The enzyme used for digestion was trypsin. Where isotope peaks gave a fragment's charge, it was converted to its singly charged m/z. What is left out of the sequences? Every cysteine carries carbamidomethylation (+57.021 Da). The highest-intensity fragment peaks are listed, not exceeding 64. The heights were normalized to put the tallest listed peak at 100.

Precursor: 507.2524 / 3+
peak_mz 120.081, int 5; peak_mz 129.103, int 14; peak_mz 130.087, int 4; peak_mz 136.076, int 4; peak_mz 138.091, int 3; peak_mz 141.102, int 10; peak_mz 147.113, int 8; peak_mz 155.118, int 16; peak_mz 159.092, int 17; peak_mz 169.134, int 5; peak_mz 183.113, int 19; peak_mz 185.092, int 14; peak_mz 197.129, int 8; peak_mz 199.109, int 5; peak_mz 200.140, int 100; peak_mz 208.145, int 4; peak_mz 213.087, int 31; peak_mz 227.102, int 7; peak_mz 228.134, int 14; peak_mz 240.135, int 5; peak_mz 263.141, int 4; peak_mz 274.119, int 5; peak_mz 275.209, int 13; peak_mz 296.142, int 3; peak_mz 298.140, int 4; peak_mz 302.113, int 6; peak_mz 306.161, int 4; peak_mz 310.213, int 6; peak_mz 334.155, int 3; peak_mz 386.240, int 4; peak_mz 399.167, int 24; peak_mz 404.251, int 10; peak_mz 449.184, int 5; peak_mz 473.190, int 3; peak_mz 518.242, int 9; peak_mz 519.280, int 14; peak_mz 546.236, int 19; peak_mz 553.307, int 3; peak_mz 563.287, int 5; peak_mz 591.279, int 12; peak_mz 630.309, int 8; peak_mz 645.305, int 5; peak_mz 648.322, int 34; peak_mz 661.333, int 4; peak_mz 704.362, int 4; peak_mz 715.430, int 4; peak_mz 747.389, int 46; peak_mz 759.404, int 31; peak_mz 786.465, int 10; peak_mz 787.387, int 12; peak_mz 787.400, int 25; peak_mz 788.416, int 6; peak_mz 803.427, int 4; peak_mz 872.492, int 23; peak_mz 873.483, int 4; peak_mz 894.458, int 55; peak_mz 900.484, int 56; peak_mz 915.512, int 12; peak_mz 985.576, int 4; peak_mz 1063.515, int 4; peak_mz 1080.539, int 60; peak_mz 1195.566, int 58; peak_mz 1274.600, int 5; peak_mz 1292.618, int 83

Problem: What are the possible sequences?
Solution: NLPDWFVEDEKK
Confidence in the match: 0.99
Next best: none in contention

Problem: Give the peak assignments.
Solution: 200.140: a2, 1292.618: y10, 1080.539: y8, 1195.566: y9, 894.458: y7, 747.389: y6, 648.322: y5, 213.087: internal PD, 399.167: internal PDW, 546.236: internal PDWF, 159.092: immonium W, 519.280: y4, 185.092: internal PD-CO, 228.134: b2, 129.103: y1-H2O, 275.209: y2, 404.251: y3, 147.113: y1, 630.309: y5-H2O, 302.113: internal DW, 1274.600: y10-H2O, 274.119: internal DW-CO, 120.081: immonium F, 449.184: internal DWF, 645.305: internal PDWFV, 1063.515: y8-NH3, 130.087: y1-NH3, 386.240: y3-H2O, 306.161: internal WF-CO, 334.155: internal WF, 473.190: internal VEDE

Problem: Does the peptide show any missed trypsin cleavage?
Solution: Cleavage was missed after K11, for a total of 1.